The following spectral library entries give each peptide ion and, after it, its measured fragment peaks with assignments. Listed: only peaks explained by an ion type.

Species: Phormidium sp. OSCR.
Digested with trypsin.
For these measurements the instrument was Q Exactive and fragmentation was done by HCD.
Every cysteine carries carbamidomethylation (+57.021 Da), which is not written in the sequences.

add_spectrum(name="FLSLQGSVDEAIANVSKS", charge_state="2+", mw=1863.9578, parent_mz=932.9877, mass_to_charge=[158.092,173.128,183.112,186.087,201.123,216.134,233.164,234.144,242.150,261.159,273.120,311.171,321.177,329.183,330.180,348.192,372.190,420.246,443.266,534.289,589.333,605.325,693.846,718.410,789.450,814.448,918.495,1033.513,1132.593,1219.612,1259.624,1276.637,1386.700,1387.673,1404.694,1604.810], h=[9,30,10,15,32,39,62,15,13,47,9,13,38,23,62,50,11,15,23,34,8,50,8,20,13,12,13,37,23,25,9,100,10,37,32,19], assignment=["QG-CO internal","LS-CO internal","LS-H2O internal","QG internal","LS internal","y_2-H2O","a_2","y_2","LQ internal","b_2","QGS internal","SLQ-H2O internal","y_3","SLQ internal","b_3-H2O","b_3","QGSV internal","y_4","b_4-H2O","y_5","b_5","y_6","y_14-H2O^2+","y_7","y_8","b_8-H2O","y_9","y_10","y_11","y_12","y_13-NH3","y_13","y_14-H2O","y_14-NH3","y_14","y_16"])
How sure: confident

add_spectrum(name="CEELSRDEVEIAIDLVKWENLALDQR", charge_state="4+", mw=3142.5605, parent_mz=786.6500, mass_to_charge=[262.084,290.078,300.152,303.176,342.201,413.237,418.202,419.121,510.206,531.285,559.740,602.324,624.258,628.333,636.832,716.320,800.420,829.437,856.965,857.469,871.464,892.488,941.469,958.483,1002.382,1019.410,1118.478,1144.571,1247.509,1272.661,1431.635], h=[22,20,20,100,17,13,17,14,19,46,11,43,50,15,14,16,34,33,16,23,7,33,14,30,24,19,21,60,56,29,15], assignment=["a_2","b_2","AID internal","y_2","VEI internal","VEIA internal","y_3","b_3","b_8^2+","y_4","b_9^2+","y_5","b_10^2+","y_10-NH3^2+","y_10^2+","b_12^2+","y_13^2+","y_7","y_14^2+","y_14^2+ 13C","y_22^3+","y_15^2+","y_8-NH3","y_8","b_8-NH3","b_8","b_9","y_9","b_10","y_10","b_12"])
How sure: confident

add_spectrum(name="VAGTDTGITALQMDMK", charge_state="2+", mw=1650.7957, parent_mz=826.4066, mass_to_charge=[129.102,130.086,143.118,147.112,171.113,212.102,228.134,230.113,256.093,274.102,278.153,311.172,313.186,329.183,345.141,393.180,524.221,525.772,527.244,652.276,765.361,817.409,836.400,937.447,1050.526,1107.553,1208.594,1323.619,1481.690], h=[20,8,40,14,47,7,21,6,8,6,20,16,6,7,8,17,30,6,14,25,36,8,31,100,28,58,28,27,18], assignment=["y_1-H2O","y_1-NH3","a_2","y_1","b_2","AGT-H2O internal","b_3","AGT internal","GTD-H2O internal","GTD internal","y_2","b_4-H2O","ALQ internal","b_4","AGTD internal","y_3","y_4","y_9^2+","b_6-H2O","y_5","y_6","precursor-H2O^2+","y_7","y_8","y_9","y_10","y_11","y_12","y_14"])
How sure: confident